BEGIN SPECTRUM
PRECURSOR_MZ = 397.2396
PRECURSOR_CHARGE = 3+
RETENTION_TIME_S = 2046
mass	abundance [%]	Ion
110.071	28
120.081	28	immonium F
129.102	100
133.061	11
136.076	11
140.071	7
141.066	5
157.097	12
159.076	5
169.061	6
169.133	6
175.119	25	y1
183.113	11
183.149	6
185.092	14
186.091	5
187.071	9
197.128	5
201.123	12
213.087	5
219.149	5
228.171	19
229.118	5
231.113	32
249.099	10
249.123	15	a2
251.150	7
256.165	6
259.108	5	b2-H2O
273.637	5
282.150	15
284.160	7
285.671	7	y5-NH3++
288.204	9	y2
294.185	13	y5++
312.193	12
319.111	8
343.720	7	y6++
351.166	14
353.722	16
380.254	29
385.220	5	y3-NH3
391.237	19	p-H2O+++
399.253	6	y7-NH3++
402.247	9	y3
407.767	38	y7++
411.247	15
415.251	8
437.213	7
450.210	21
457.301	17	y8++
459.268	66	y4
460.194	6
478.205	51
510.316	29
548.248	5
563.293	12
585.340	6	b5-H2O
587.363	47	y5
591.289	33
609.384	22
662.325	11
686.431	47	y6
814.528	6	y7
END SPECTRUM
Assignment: EFVKVKGNLR (confident, 99%)
Modified residues: none; Elemental formula: C54H92N16O14; Monoisotopic mass: 1188.6979 Da; Error: -0.8 ppm; Share of listed intensity explained: 36%; Backbone bonds with an ion: 8 of 9; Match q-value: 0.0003; Source protein: Protein FAM107B (FAM107B, Q9H098); Location: 110-119; Species: Homo sapiens; Precursor neutral mass: 1188.697 Da; Order taken from the database: E1-F2

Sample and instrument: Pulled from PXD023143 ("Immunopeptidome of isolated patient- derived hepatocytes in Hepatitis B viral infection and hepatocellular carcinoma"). This sample is of Homo sapiens origin. Experimental condition: extract: HLA-I bound peptides (immunoprecipitation). The peptides went into the measurement without being digested by a protease. Spectra were recorded on Orbitrap Fusion Lumos using HCD fragmentation.